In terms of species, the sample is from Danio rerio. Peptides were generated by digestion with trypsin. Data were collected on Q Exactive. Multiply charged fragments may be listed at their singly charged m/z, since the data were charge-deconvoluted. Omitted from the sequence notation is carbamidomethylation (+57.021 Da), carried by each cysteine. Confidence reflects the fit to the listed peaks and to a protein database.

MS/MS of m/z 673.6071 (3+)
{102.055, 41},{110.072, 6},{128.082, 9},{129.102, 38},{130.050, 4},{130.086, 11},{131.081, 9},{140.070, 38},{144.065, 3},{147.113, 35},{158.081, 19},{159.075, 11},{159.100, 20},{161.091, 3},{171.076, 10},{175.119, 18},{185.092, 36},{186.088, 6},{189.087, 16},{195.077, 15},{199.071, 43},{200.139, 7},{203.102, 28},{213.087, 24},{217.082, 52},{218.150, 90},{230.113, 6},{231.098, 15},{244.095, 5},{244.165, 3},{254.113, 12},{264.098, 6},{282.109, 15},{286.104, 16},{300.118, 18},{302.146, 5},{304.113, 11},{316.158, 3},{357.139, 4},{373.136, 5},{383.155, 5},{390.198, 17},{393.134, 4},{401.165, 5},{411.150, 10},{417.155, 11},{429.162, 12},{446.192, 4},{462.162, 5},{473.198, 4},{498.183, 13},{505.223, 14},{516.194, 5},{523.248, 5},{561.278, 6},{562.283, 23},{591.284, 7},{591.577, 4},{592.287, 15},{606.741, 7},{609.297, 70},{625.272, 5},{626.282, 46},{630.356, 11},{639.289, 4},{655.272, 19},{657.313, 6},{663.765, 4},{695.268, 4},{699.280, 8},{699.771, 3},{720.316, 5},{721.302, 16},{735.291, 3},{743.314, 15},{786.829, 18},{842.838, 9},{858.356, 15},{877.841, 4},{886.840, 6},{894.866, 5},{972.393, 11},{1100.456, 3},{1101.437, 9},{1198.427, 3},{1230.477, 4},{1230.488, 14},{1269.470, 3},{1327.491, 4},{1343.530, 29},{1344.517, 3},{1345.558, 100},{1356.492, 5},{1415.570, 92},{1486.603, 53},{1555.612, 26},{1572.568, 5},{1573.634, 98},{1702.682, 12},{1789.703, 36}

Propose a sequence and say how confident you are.
1) ETSESAANEENHSENGDAK, fairly confident, 90%

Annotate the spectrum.
218.150 is y2, 102.055 is a1, 129.102 is y1-H2O, 147.113 is y1, 203.102 is a2, 1555.612 is y15-NH3, 213.087 is b2-H2O, 300.118 is b3-H2O, 786.829 is y15(2+), 390.198 is y4, 286.104 is internal-SES-H2O, 743.314 is y14(2+), 231.098 is b2, 429.162 is b4-H2O, 304.113 is internal-SES, 130.086 is y1-NH3, 842.838 is y16-NH3(2+), 699.280 is y13-NH3(2+), 606.741 is y11-NH3(2+), 200.139 is y2-H2O, 110.072 is H immonium, 230.113 is internal-SAA, 720.316 is y7, 244.095 is internal-GDA, 894.866 is y17(2+), 516.194 is b5-H2O, 373.136 is internal-NEE, 663.765 is y12-NH3(2+), 1100.456 is y10

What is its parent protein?
High mobility group nucleosome-binding domain 6 (hmgn6, E7FFT5), residues 58 to 76.

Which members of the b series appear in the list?
b2.

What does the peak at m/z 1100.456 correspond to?
The annotation at m/z 1100.456 is y10, which stands for the last 10 residues (ENHSENGDAK), charge 1+.

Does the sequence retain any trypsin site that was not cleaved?
Zero missed sites.